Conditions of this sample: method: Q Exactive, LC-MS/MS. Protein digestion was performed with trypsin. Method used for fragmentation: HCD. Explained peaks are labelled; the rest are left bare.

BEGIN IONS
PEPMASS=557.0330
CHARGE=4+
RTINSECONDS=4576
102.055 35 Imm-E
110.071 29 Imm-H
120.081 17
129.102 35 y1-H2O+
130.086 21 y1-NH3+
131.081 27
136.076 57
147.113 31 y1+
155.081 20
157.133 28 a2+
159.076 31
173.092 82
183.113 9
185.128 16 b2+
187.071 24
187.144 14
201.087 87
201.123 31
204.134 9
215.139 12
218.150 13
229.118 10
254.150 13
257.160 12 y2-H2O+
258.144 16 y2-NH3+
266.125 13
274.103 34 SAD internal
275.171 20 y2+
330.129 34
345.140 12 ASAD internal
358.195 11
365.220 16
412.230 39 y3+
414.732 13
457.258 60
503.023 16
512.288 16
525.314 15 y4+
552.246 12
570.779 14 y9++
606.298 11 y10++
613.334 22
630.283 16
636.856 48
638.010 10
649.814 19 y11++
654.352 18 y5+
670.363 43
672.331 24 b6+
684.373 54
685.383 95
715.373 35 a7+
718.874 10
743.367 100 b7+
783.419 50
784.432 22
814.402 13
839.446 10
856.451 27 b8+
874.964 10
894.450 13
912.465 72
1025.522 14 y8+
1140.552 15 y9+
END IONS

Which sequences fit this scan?
#1 LADRESALASADLEEEIHQK: 99%

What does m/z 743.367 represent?
It is b7+ at m/z 743.367: the first 7 residues (LADRESA), charge 1+.